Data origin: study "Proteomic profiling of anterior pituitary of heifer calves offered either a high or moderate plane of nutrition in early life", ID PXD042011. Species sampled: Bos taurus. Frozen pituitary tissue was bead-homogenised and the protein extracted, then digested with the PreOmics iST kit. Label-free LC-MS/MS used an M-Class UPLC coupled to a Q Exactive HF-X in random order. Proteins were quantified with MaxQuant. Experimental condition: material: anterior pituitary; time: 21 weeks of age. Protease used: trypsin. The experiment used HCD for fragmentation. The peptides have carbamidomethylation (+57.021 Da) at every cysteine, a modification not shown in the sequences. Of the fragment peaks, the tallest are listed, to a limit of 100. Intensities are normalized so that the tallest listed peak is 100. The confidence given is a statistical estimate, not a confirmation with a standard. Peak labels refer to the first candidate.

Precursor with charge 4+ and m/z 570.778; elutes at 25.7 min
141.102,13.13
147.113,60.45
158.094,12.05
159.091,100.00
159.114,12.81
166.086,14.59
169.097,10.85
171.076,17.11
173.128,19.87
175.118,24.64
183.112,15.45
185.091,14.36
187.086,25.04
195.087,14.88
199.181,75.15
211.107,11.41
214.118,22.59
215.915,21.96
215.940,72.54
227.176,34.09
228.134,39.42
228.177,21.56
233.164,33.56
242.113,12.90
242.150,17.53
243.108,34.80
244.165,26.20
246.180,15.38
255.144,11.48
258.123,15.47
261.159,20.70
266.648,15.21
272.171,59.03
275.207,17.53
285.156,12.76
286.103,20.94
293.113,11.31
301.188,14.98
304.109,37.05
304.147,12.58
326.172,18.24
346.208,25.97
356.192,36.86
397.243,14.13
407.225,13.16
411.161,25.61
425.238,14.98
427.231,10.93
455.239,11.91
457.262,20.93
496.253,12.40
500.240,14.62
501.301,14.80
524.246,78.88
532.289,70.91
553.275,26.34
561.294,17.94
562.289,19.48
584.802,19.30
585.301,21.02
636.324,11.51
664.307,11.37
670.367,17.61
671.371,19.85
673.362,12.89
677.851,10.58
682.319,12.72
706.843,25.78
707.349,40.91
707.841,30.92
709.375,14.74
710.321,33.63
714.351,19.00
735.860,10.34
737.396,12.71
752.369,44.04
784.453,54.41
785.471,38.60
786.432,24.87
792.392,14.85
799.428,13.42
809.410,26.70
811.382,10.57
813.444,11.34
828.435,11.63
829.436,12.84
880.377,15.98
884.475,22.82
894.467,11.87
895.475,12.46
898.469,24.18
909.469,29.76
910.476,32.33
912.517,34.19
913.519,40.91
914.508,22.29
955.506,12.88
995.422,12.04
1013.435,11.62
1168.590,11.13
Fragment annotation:
  147.11 y1 +K
  275.21 y2 +K
  501.30 y4 +PE
  909.47 y8
  455.24 y8^2
  1168.59 y11 +STA
  584.80 y11^2
  677.85 y13^2 +SV
  195.09 b2 +HG
  411.16 b4 +TD
  524.25 b5 +L
  710.32 b6 +W
  811.38 b7 +T
  1013.44 b9 +DS
  242.15 y4-H2O^2
  995.42 b9-H2O
  496.25 a5
  159.09 immonium W
  585.30 y11^2 isotope
  910.48 y8 isotope
Plausible peptides:
1. HGTDLWTDSVSTAPSHSPEKK | confident, 99%
Modifications: none
Formula: C98H150N28O35
Matched intensity: 23%
Cleavages seen: 12 of 20
Neutral mass: 2279.083 Da
Looks chimeric with: LNQPELVAQK (2+), giving b2 228.13, y3 346.21, b3 356.19, y7 784.45, y8 912.52